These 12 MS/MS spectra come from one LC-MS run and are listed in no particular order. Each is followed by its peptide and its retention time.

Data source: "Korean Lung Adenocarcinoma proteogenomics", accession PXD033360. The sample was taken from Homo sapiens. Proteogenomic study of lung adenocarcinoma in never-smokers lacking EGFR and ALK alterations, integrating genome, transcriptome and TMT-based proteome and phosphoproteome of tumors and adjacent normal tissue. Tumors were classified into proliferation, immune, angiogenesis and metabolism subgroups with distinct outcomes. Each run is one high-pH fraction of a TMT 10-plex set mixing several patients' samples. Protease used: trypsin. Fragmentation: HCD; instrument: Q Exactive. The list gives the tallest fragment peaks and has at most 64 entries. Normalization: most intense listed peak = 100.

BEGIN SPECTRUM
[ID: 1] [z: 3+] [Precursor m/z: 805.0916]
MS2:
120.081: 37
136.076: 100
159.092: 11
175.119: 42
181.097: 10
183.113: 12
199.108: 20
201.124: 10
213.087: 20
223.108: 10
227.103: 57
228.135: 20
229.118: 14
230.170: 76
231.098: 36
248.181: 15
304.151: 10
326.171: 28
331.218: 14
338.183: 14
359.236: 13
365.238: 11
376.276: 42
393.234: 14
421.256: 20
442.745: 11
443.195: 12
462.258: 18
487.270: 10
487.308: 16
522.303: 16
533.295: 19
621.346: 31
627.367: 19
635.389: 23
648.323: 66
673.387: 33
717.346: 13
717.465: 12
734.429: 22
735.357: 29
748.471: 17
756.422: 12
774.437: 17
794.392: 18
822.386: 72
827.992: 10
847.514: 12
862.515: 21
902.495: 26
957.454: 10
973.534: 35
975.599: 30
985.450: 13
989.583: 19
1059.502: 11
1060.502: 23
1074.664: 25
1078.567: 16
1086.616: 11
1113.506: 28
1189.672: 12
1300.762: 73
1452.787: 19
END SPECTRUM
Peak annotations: Y immonium (136.076); tag ion (230.170); y11 (1300.762); b6 (822.386); b4 (648.323); int. PE (227.103); y1 (175.119); F immonium (120.081); y8 (975.599); b5 (735.357); b8 (1113.506); int. PEV (326.171); y9 (1074.664); y5 (635.389); y7 (862.515); int. PE-28 (199.108); int. LN (228.135); b3 (533.295); a6 (794.392); b2 (462.258); y6 (748.471); y4 (522.303); int. EV (229.118); b1 (331.218); b7 (985.450); b5-18 (717.346); int. LS-18 (183.113); int. LS (201.124); a7 (957.454)
Top candidate: (+229.16)-TMADSSYQPEVLNILSFLR (confidence 99%)
Looks chimeric with: (+229.16)-YLDLILNDFVR/2 at m/z 805.46, with y3 (421.256); b3 (621.346); b4 (734.429); b5 (847.514); y8 (989.583); b8 (1189.672)
Elution time: 181.1 minutes

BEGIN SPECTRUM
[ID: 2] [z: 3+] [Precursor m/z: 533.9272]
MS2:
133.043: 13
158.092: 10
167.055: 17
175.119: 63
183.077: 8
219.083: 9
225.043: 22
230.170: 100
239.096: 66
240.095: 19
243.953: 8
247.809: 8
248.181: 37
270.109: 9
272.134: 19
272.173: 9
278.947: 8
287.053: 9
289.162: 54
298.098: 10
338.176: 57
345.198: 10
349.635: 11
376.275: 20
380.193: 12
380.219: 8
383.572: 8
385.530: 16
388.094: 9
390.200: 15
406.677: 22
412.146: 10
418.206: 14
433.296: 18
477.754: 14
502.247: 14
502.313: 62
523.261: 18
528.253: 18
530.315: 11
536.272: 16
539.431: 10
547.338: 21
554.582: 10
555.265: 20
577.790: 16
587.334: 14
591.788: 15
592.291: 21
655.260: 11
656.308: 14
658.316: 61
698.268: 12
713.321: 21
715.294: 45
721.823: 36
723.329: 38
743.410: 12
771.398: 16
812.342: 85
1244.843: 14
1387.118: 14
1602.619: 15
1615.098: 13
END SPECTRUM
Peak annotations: tag ion (230.170); y6 (812.342); y1 (175.119); b3-17 (658.316); b3^2 (338.176); y2 (289.162); y5 (715.294); y6^2 (406.677); b7^2 isotope (592.291); y4 (555.265); y2-17 (272.134); b6^2 (523.261); parent-17^3 (528.253); b4-17 (771.398); b1 (390.200); b7^2 (591.788); y3 (418.206); b8^2 (656.308); C(cam) immonium (133.043); y5-17 (698.268); y5-17^2 (349.635); int. C(+57.02)H (298.098); y1-17 (158.092)
Top candidate: (+229.16)-C(+57.02)ERLPC(+57.02)HENR (confidence 99%)
Elution time: 69.0 minutes

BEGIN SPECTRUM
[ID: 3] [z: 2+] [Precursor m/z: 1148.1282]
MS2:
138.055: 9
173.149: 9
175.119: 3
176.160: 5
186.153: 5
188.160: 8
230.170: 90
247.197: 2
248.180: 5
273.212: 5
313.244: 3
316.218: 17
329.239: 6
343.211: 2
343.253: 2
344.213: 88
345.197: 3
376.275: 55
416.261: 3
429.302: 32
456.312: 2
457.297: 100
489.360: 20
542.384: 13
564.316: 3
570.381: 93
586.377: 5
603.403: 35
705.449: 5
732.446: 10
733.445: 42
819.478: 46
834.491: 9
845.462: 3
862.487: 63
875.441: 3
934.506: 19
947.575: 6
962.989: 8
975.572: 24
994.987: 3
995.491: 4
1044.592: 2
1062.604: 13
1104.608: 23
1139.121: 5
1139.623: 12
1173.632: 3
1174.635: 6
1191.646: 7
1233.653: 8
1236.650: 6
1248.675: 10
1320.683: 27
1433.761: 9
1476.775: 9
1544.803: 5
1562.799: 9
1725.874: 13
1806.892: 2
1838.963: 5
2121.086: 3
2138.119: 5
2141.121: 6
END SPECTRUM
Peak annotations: b2 (457.297); b3 (570.381); tag ion (230.170); b1 (344.213); b5 (862.487); y1 (376.275); y5 (819.478); b4 (733.445); y3 (603.403); a2 (429.302); y10 (1320.683); b6 (975.572); y8 (1104.608); y2 (489.360); y6 (934.506); a1 (316.218); y13 (1725.874); a3 (542.384); b7 (1062.604); parent-17^2 (1139.623); b9 (1248.675); y4 (732.446); b11 (1476.775); y11 (1433.761); y12 (1562.799); a5 (834.491); y9 (1233.653); b8 (1191.646); a6 (947.575); a4 (705.449); y3-17 (586.377); y14 (1838.963); y12-18 (1544.803); parent-18^2 (1139.121); b5-17 (845.462); b8-18 (1173.632); b7-18 (1044.592); b14 (1806.892)
Top candidate: (+229.16)-NLLYELSEGIDSENLK(+229.16) (confidence 99%)
Elution time: 175.3 minutes

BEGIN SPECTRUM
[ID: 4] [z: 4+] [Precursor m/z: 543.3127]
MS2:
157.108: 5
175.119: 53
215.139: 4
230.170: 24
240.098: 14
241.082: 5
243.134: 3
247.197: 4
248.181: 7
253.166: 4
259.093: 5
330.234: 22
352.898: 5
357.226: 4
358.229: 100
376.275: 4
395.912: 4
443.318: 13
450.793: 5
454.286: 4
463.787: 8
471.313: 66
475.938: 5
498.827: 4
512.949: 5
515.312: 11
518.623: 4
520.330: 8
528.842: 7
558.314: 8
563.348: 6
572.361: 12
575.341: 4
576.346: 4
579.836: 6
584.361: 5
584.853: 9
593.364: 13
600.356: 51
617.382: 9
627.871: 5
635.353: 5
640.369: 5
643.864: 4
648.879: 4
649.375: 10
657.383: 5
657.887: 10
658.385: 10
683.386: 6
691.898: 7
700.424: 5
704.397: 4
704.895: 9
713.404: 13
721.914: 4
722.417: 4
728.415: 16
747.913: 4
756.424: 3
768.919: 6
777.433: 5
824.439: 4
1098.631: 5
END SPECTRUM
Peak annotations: b1 (358.229); b2 (471.313); y1 (175.119); b3 (600.356); tag ion (230.170); a1 (330.234); b4 (728.415); y9^2 (593.364); a2 (443.318); y11-17^2 (713.404); a3 (572.361); y10^2 isotope (658.385); y10-17^2 (649.375); y10^2 (657.887); y9-17^2 (584.853); y7-17^2 (463.787); y8-17^2 (520.330); y4-17 (558.314); y8^2 (528.842); int. EE-18 (241.082); y1-18 (157.108); y8^3 (352.898); int. EE (259.093); y5-17 (657.383); y9-18^2 (584.361); y12-17^2 (777.433); y9^3 (395.912); int. LE-28 (215.139); b2-17 (454.286); y4 (575.341); y11^2 isotope (722.417); y10-18^2 (648.879); y11^2 (721.914); int. LE (243.134)
Top candidate: (+229.16)-QLEQQEEILRVPFRR (confidence 99%)
Elution time: 135.0 minutes

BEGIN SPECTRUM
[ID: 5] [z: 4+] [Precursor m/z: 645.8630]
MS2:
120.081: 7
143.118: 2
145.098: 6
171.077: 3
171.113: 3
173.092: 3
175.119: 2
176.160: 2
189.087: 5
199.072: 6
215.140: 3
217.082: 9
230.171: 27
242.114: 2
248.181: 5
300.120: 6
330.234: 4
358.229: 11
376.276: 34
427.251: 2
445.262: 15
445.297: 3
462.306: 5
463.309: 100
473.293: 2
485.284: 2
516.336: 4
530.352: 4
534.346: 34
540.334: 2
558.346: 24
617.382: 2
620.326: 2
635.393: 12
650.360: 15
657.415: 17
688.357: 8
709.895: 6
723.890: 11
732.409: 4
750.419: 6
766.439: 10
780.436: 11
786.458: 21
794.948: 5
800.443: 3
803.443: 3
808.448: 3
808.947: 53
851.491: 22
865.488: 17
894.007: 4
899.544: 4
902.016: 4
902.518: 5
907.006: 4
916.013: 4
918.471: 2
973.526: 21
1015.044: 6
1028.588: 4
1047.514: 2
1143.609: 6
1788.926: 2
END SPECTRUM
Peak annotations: y2 (463.309); b12^2 (808.947); y3 (534.346); y1 (376.276); tag ion (230.171); b3 (558.346); b15^2 (973.526); b5 (786.458); b13^2 (865.488); b4 (657.415); b9^2 (650.360); b2 (445.262); y4 (635.393); b11^2 (780.436); b10^2 (723.890); b1 (358.229); int. TD (217.082); F immonium (120.081); y5 (750.419); b16-18^2 (1015.044); int. TD-18 (199.072); b8 (1143.609); int. TA-28 (145.098); int. TD-28 (189.087); b14-18^2 (907.006); b6 (899.544); b7 (1028.588); a1 (330.234); b14^2 (916.013); a3 (530.352); y5-18 (732.409); y3-18 (516.336); y2-18 (445.297); int. LT (215.140); int. LG (171.113); int. TA (173.092); int. LG-28 (143.118); b2-18 (427.251); y4-18 (617.382); b3-18 (540.334)
Top candidate: (+229.16)-QSLVELEDRFLGLTDTASK(+229.16) (confidence 99%)
Elution time: 172.8 minutes

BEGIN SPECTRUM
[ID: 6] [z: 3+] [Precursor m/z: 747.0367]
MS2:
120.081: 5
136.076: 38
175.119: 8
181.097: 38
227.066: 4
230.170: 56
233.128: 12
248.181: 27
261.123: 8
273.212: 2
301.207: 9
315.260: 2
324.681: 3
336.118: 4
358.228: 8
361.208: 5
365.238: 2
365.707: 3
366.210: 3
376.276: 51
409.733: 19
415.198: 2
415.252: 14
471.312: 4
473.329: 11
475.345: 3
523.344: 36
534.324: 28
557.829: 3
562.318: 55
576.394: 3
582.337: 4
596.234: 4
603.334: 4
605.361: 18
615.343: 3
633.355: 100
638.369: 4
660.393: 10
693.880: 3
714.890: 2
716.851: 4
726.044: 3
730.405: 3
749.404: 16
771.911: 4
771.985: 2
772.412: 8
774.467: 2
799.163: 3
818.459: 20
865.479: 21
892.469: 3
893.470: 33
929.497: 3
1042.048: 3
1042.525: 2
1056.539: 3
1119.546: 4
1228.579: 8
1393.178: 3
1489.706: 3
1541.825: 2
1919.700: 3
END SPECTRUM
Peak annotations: b5 (633.355); tag ion (230.170); b4 (562.318); y1 (376.276); Y immonium (136.076); y2 (523.344); b7 (893.470); a4 (534.324); a7 (865.479); y5-64 (818.459); a5 (605.361); b3 (415.252); int. PY-28 (233.128); b1 (301.207); int. PY (261.123); b10 (1228.579); b2 (358.228); F immonium (120.081); y3 (638.369); int. YGD (336.118); int. PYYGD (596.234); y8-64 (1119.546); b5-18 (615.343); b6 (730.405); b8 (1056.539); a1 (273.212)
Top candidate: (+229.16)-AGGFAPYYGDEPM(+15.99)DFK(+229.16) (confidence 90%)
Elution time: 141.5 minutes

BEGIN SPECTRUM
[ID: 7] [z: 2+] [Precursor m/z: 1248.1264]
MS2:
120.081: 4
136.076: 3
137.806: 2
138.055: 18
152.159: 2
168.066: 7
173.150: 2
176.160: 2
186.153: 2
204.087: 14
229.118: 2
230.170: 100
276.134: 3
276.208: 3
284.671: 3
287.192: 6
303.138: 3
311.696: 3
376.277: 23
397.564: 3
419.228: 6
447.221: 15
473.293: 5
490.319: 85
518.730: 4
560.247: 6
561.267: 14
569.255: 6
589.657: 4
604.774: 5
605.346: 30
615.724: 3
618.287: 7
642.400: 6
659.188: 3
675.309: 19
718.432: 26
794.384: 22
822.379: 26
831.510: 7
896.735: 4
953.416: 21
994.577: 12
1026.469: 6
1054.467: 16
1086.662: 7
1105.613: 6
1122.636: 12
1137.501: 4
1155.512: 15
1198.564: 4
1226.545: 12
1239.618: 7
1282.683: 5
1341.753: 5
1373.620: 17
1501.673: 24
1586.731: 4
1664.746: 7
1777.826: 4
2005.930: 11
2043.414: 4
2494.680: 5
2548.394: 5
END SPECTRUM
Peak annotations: tag ion (230.170); y2 (490.319); y3 (605.346); b6 (822.379); y4 (718.432); b12 (1501.673); y1 (376.277); a6 (794.384); b7 (953.416); b5 (675.309); b11 (1373.620); b8 (1054.467); b9 (1155.512); b2 (447.221); b3 (561.267); y6 (994.577); b10 (1226.545); y7 (1122.636); b16 (2005.930); b4 (618.287); parent-17^2 (1239.618); b13 (1664.746); y5 (831.510); a2 (419.228); y7-17 (1105.613); a8 (1026.469); b1 (287.192); y2-17 (473.293); F immonium (120.081); b14 (1777.826); b9-18 (1137.501); int. FQ (276.134); Y immonium (136.076); int. ID (229.118)
Top candidate: (+229.16)-GC(+57.02)NGGFMTTAFQYIIDNK(+229.16) (confidence 99%)
Elution time: 178.3 minutes

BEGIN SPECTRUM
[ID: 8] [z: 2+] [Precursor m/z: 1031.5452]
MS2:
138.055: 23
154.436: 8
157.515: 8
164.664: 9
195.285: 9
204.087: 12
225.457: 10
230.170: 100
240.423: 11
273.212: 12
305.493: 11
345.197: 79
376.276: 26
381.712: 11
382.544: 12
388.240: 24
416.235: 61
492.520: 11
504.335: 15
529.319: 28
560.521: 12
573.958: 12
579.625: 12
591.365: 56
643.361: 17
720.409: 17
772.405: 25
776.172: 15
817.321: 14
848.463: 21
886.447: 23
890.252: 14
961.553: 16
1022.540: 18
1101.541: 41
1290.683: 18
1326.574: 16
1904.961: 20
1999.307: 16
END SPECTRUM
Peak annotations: tag ion (230.170); b1 (345.197); b2 (416.235); y3 (591.365); b8 (1101.541); b3 (529.319); y1 (376.276); b5 (772.405); a2 (388.240); b6 (886.447); y5 (848.463); parent-18^2 (1022.540); y9 (1290.683); b4 (643.361); y4 (720.409); y6 (961.553); y2 (504.335)
Top candidate: (+229.16)-DALNENSQLQESQK(+229.16) (confidence 99%)
Elution time: 114.9 minutes

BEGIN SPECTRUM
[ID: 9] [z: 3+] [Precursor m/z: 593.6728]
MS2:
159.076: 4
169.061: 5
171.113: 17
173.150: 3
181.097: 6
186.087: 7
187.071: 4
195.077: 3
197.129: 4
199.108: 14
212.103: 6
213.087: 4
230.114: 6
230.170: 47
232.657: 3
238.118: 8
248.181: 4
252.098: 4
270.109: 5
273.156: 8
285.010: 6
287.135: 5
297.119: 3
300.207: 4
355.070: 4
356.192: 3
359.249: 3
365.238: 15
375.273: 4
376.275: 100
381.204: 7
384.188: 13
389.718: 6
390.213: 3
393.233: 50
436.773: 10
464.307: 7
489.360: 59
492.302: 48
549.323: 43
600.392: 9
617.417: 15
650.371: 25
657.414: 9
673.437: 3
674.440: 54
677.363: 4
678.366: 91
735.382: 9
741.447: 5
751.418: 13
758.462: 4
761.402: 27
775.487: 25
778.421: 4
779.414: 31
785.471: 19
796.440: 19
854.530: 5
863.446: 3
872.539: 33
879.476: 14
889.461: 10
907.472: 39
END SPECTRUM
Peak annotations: y1 (376.275); b4 (678.366); y2 (489.360); y4 (674.440); b1 (393.233); b2 (492.302); tag ion (230.170); b3 (549.323); b6 (907.472); y6 (872.539); b5 (779.414); b5-18 (761.402); y5 (775.487); a4 (650.371); int. PT-28 (171.113); y3 (617.417); a1 (365.238); int. PT (199.108); a6 (879.476); a5 (751.418); int. QPTG (384.188); y6^2 (436.773); b6-18 (889.461); y4-17 (657.414); y3-17 (600.392); int. GQ (186.087); a2 (464.307); int. PT-18 (181.097); int. TQ (230.114); int. TQ-18 (212.103); int. GE-18 (169.061); y6-18 (854.530); int. TGQ (287.135); y5-17 (758.462); int. TG (159.076); int. GE (187.071); y1-17 (359.249)
Top candidate: (+229.16)-YVGETQPTGQIK(+229.16) (confidence 99%)
Elution time: 120.6 minutes

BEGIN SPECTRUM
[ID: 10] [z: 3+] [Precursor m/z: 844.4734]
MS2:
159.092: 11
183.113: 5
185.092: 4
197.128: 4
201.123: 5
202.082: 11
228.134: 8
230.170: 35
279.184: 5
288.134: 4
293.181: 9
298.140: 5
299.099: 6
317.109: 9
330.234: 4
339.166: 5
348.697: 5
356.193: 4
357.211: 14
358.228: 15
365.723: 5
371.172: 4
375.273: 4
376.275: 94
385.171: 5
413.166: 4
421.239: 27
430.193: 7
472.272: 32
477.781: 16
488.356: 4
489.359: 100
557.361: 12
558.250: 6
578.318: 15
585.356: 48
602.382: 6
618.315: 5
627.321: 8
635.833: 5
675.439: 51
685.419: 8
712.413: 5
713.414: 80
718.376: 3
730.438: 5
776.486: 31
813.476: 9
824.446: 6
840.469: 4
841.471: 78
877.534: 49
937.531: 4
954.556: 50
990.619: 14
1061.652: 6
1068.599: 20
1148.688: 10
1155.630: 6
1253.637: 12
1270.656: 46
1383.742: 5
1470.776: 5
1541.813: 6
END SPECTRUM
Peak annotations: y2 (489.359); y1 (376.275); b4 (713.414); b5 (841.471); y3 (675.439); b6 (954.556); y5 (877.534); b3 (585.356); b9 (1270.656); tag ion (230.170); b2 (472.272); y4 (776.486); b7 (1068.599); b1 (358.228); y6 (990.619); a3 (557.361); b9-17 (1253.637); int. NS (202.082); W immonium (159.092); y8 (1148.688); int. NSD (317.109); a5 (813.476); int. NL (228.134); a4 (685.419); int. LNSD (430.193); int. NSD-18 (299.099); b5-17 (824.446); b8 (1155.630); b12 (1541.813); y7 (1061.652); b10 (1383.742); int. IS (201.123); int. IS-18 (183.113); b11 (1470.776); b6-17 (937.531); int. TW (288.134); a1 (330.234); int. NLQ (356.193)
Top candidate: (+229.16)-QNLQQLNSDISAITTWLK(+229.16) (confidence 90%)
Elution time: 180.4 minutes

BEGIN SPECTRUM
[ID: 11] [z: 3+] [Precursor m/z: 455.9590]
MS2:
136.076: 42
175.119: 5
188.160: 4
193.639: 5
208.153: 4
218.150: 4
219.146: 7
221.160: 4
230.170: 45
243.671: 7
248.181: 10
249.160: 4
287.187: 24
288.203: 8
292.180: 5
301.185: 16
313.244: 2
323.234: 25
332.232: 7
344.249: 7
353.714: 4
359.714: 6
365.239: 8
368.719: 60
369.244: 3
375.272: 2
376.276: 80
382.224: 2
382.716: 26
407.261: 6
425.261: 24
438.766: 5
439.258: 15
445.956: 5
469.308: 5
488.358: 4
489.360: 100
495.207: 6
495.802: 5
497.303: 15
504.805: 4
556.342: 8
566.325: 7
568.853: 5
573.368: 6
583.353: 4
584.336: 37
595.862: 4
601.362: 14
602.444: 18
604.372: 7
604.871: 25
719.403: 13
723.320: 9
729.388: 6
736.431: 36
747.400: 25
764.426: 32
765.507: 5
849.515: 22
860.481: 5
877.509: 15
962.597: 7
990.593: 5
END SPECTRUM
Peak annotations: y2 (489.360); y1 (376.276); tag ion (230.170); Y immonium (136.076); b4-17 (584.336); a5 (736.431); b5 (764.426); b5^2 (382.716); b5-17 (747.400); a6 (849.515); y3 (602.444); b4^2 (301.185); b6 (877.509); b3-17 (497.303); b6^2 (439.258); b4 (601.362); a7 (962.597); a4 (573.368); b1^2 (193.639); y4 (765.507); b7 (990.593); b4-18^2 (292.180); b6-17 (860.481); b7^2 (495.802); b4-18 (583.353)
Top candidate: (+229.16)-RGASYILK(+229.16) (confidence 99%)
Elution time: 108.2 minutes

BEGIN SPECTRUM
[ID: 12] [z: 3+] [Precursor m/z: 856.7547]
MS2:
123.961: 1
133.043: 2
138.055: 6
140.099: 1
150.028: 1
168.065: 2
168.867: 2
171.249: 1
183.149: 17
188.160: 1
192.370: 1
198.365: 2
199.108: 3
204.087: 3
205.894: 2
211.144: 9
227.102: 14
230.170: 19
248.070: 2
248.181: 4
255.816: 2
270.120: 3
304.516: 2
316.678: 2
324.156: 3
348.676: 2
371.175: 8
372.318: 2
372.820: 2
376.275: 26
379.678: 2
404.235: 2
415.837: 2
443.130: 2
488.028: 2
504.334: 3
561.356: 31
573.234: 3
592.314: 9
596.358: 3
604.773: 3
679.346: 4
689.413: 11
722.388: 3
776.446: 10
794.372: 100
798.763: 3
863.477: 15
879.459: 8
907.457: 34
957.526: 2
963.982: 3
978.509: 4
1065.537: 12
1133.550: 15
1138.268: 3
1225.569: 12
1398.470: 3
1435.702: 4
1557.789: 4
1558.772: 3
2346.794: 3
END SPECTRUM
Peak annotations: b6 (794.372); b7 (907.457); y3 (561.356); y1 (376.275); tag ion (230.170); int. IP-28 (183.149); b9 (1133.550); y6 (863.477); int. PE (227.102); y9 (1225.569); y8 (1065.537); y4 (689.413); y5 (776.446); b4 (592.314); int. IP (211.144); a7 (879.459); int. PLC(+57.02) (371.175); y11 (1435.702); b5 (679.346); y7 (978.509); y2 (504.334); int. PLC(+57.02)SD (573.234); int. PEP (324.156); y9-17^2 (604.773); int. PE-28 (199.108); int. C(+57.02)S (248.070); C(cam) immonium (133.043); b2 (404.235)
Top candidate: (+229.16)-SSSTSDIPEPLC(+57.02)SDSSQGQK(+229.16) (confidence 99%)
Elution time: 130.1 minutes